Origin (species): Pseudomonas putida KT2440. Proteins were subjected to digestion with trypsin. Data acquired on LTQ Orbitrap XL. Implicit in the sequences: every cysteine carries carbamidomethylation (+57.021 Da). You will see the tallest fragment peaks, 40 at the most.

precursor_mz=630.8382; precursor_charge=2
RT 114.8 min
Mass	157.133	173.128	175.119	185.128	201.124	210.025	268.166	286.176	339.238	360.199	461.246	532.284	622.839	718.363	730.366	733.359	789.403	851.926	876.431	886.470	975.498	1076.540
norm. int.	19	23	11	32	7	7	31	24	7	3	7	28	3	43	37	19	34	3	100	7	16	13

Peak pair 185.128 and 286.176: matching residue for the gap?
The spacing of 101.048 matches threonine (T), whose residue mass is 101.048.

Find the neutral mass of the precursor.
From (m/z − 1.00728) × 2 we get 1259.662 Da.

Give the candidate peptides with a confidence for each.
LATVSAWATGQR [0.99]

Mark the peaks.
y1 (175.119), y3 (360.199), y4 (461.246), y5 (532.284), y6 (718.363), y7 (789.403), y8 (876.431), y9 (975.498), y10 (1076.540), b2 (185.128), b3 (286.176), b3-H2O (268.166), a2 (157.133), int(TV-CO) (173.128), int(TV) (201.124)

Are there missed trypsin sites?
None were missed.

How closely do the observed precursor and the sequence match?
Error in ppm: -0.3 (calculated m/z 630.8384).

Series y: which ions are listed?
y1, y3, y4, y5, y6, y7, y8, y9 and y10.